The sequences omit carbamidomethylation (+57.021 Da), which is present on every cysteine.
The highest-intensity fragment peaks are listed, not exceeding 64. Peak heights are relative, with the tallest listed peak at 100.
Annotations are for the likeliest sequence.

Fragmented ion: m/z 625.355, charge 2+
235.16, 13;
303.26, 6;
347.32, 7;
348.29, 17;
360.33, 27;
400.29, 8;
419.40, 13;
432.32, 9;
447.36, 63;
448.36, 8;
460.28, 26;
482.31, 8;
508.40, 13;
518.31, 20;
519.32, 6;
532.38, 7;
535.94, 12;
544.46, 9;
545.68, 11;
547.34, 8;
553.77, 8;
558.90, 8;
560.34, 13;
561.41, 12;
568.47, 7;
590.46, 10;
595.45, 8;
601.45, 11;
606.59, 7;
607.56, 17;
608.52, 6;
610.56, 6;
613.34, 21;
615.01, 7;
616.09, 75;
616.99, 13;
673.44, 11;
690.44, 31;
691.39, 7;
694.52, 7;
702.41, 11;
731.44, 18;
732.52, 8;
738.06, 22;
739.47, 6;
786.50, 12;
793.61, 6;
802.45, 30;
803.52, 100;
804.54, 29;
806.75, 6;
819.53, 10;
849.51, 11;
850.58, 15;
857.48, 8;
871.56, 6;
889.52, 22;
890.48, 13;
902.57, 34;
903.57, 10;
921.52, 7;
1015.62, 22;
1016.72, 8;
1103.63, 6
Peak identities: y5 at 561.41, y6 at 690.44, y7 at 803.52, y8 at 902.57, y9 at 1015.62, y9++ at 508.40, b2 at 235.16, b3 at 348.29, b4 at 447.36, b5 at 560.34, b10 at 1103.63, y6-NH3 at 673.44, a4 at 419.40, a5 at 532.38, b7-H2O or y7-NH3 at 786.50, p-H2O++ at 616.09, b4 iso1 at 448.36, y6 iso1 at 691.39, y8 iso1 at 903.57, y9 iso1 at 1016.72
Candidate: YALVIEDSVIK
Certainty: very high
Alternative assignments: none close
Modifications: none
Elemental formula: C58H96N12O18
Calculated monoisotopic mass: 1248.6966 Da
Precursor neutral mass: 1248.695 Da

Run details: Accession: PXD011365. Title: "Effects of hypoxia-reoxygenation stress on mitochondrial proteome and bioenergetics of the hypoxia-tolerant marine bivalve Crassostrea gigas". Sample species: Magallana gigas. Proteins were subjected to digestion with trypsin. Fragments were measured at unit resolution, so match them within 0.5 m/z.